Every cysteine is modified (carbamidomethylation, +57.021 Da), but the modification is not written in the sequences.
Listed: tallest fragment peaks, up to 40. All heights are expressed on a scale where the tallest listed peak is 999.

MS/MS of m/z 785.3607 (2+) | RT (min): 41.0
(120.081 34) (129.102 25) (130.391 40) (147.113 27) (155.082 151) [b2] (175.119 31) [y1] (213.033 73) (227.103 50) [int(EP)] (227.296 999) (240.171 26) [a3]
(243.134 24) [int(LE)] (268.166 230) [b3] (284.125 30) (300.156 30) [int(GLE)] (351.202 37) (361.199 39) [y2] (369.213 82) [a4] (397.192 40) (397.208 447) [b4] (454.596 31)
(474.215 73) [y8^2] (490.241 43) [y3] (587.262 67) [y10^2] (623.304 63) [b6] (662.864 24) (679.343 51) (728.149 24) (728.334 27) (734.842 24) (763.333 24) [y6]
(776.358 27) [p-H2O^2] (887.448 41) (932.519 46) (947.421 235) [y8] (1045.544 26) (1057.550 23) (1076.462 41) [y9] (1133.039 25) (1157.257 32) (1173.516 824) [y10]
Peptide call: PGLEPEPSSADEWR, probability 99%
Modified residues: none; Precursor mass error: -2.5 ppm; Matched intensity: 60%; From protein: Sorbin and SH3 domain-containing protein 1 (SORBS1, Q9BX66); Position in protein: 100-113; Species: Homo sapiens

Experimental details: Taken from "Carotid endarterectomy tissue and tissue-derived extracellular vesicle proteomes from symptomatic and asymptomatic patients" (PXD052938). Derived from Homo sapiens. Proteolysis: trypsin. Instrument: Orbitrap Exploris 480 (fragmentation by HCD).